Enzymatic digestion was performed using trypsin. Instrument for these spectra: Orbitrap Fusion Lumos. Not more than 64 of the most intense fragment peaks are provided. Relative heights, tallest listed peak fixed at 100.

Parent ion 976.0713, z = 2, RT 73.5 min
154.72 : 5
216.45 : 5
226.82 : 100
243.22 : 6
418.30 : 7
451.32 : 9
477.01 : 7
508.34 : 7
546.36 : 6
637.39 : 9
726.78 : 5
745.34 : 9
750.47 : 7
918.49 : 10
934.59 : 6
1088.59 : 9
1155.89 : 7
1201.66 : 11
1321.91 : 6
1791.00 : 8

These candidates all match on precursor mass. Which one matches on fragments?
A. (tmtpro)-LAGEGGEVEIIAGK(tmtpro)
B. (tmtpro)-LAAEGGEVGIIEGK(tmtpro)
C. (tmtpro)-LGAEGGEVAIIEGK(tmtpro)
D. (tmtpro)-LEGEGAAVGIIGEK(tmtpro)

Candidate C: (tmtpro)-LGAEGGEVAIIEGK(tmtpro). Matching the b and y ions to the spectrum gives 6 for A, 7 for B, 10 for C and 6 for D.

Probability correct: 99%
What each peak is: b1 = 418.30 | y1 = 451.32 | y2 = 508.34 | b3 = 546.36 | y3 = 637.39 | y4 = 750.47 | b7 = 918.49 | y6 = 934.59 | b9 = 1088.59 | b10 = 1201.66